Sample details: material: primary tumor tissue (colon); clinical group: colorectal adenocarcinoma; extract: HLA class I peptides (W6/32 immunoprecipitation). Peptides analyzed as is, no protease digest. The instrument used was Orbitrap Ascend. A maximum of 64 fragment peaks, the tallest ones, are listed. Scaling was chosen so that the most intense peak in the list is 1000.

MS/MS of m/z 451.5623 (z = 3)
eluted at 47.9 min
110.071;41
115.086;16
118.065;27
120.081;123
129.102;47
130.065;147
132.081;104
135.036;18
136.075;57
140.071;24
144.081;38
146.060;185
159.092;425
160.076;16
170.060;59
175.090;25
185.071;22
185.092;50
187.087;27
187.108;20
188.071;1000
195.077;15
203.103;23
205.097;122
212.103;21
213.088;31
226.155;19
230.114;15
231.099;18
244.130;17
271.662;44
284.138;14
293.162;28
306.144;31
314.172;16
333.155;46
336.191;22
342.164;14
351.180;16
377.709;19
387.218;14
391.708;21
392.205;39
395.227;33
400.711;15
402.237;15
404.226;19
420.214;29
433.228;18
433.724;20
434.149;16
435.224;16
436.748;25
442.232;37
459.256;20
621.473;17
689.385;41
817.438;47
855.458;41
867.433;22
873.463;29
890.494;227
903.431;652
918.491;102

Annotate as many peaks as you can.
imm F 120.081
imm W 159.092
y1-H2O+ 187.087
y1+ 205.097
b2-H2O+ 212.103
b2-NH3+ 213.088
b2+ 230.114
b4++ 271.662
y2+ 306.144
b5-H2O++ 336.191
b6-NH3++ 400.711
b5+ 689.385
b6+ 817.438
a7+ 890.494
b7+ 918.491

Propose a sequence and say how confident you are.
- QTRRFQTETW (confidence 0.99)

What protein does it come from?
NADPH-dependent diflavin oxidoreductase 1 (NDOR1, Q9UHB4), residues 587 to 596.

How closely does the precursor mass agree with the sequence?
Calculated m/z: 451.5617; error: +1.3 ppm.